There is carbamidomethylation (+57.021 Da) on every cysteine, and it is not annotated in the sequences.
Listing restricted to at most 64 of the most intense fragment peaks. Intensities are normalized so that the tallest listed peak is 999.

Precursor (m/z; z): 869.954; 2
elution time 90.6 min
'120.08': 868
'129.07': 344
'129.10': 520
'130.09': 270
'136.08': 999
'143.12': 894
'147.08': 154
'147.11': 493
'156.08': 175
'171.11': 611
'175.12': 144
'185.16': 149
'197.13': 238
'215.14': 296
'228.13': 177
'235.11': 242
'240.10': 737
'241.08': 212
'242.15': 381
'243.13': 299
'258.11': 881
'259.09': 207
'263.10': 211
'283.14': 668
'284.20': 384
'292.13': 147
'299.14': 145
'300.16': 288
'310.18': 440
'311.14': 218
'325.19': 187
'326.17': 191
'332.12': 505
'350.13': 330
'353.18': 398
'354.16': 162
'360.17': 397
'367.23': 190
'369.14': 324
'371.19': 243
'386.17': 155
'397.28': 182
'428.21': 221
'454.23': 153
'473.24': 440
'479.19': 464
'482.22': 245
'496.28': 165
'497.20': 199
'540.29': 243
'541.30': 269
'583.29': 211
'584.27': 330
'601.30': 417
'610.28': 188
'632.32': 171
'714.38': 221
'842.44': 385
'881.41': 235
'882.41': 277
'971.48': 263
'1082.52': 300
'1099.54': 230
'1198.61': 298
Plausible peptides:
- GIEQLVQEGAIQYYK (almost certain, 99%)
Chemical formula: C79H123N19O25
Calculated monoisotopic mass: 1737.8938 Da
Cleavages seen: 12 of 14
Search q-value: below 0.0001
Species: Staphylococcus aureus
Peaks accounted for:
| m/z | ion |
|---|---|
| 129.10 | y_1-H2O+ |
| 130.09 | y_1-NH3+ |
| 136.08 | immonium Y |
| 143.12 | a_2+ |
| 147.11 | y_1+ |
| 171.11 | b_2+ |
| 240.10 | EGA-H2O internal |
| 242.15 | GAI internal |
| 258.11 | EGA internal |
| 300.16 | b_3+ |
| 310.18 | y_2+ |
| 353.18 | IEQ-H2O internal |
| 371.19 | IEQ internal |
| 386.17 | QEGA internal |
| 428.21 | b_4+ |
| 473.24 | y_3+ |
| 541.30 | b_5+ |
| 583.29 | y_4-H2O+ |
| 584.27 | y_4-NH3+ |
| 601.30 | y_4+ |
| 714.38 | y_5+ |
| 842.44 | y_7+ |
| 971.48 | y_8+ |
| 1082.52 | y_9-NH3+ |
| 1099.54 | y_9+ |
| 1198.61 | y_10+ |

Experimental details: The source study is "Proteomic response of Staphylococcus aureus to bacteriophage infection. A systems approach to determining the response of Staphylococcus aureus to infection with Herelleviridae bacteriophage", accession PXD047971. Organism of origin: Staphylococcus aureus. The study asks how a phage-resistant clinical Staphylococcus aureus strain of sequence type 239 responds to infection with a Herelleviridae phage. Exponential cultures were either infected with phage vB_SauM-515A1 at MOI 10 or left uninfected for 30 min, in three biological replicates, and analysed by proteomics alongside transcriptomics. Conditions of this sample: strain: SA191REV (sequence type 239); material: cells; medium: LB. enzyme=trypsin. MS/MS acquired on Q Exactive HF.